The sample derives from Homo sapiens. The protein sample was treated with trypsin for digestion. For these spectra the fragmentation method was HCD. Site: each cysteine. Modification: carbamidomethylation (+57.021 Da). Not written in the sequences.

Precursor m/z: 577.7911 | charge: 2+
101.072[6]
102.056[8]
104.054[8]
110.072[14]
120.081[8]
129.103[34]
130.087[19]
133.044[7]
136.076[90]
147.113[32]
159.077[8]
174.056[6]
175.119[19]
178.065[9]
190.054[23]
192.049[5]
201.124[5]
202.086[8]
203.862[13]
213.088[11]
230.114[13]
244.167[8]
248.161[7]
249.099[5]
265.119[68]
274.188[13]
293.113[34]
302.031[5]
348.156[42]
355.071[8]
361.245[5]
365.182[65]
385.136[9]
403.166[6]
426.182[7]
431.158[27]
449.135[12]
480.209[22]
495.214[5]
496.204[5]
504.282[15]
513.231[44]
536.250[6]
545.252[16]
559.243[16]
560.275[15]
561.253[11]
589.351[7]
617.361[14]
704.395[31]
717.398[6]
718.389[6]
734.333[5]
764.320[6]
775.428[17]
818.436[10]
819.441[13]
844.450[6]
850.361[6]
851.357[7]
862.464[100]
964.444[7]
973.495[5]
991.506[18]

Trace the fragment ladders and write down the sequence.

The uncharged mass of the precursor at m/z 577.7911 (2+) is 1153.568 Da.

The y ions, taken from the C-terminus, build up from water plus a proton (19.018):
y1 175.119: +156.101 = R
y2 274.188: +99.069 = V
y4 504.282: +230.094 = tentatively E + T, or M + V, order unknown
y5 617.361: +113.079 = L/I
y6 704.395: +87.034 = S
y7 775.428: +71.033 = A
y8 862.464: +87.036 = S
y9 991.506: +129.042 = E
From the last y ion to the intact peptide (MH+): 163.07 = Y

Reading, N- to C-terminus: YESASL[230.094]VR (unresolved stretches are given as masses). Each L may be isoleucine.

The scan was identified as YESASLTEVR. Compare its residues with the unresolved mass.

230.094 = TE (calculated 230.090)
Calculated mass 1153.562 Da; observed 1153.568 Da.

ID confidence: very strong, 99%
Assigned peaks: {"102.056": "E immonium", "136.076": "Y immonium", "175.119": "y1", "265.119": "a2", "274.188": "y2", "293.113": "b2", "504.282": "y4", "617.361": "y5", "704.395": "y6", "734.333": "b7-H2O", "775.428": "y7", "844.450": "y8-H2O", "862.464": "y8", "973.495": "y9-H2O", "991.506": "y9"}